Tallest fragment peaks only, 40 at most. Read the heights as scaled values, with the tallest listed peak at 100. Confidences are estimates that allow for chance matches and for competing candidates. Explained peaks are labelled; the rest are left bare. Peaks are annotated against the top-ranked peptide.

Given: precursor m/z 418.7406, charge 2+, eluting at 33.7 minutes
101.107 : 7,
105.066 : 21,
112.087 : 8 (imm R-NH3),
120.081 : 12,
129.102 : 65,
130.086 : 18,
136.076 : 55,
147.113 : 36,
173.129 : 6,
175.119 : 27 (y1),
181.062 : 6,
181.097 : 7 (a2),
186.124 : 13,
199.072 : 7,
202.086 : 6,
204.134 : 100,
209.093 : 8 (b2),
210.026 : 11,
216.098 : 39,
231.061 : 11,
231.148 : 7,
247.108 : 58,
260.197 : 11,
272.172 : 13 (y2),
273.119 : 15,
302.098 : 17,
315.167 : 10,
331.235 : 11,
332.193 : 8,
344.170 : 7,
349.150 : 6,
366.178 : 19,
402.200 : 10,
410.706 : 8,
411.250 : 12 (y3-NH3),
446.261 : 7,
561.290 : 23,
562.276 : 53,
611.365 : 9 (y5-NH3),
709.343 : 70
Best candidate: Q[Ammonia-loss]PTVRPR 30%
Measured neutral mass: 835.467 Da

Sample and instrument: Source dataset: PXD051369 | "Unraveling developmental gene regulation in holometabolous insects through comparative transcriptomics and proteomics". The material is from Bombyx mori. Conditions of this sample: material: whole animal; time: egg, freshly laid (white); stage: egg. The digestion used trypsin. Precursors were fragmented using HCD; instrument: Orbitrap Exploris 480.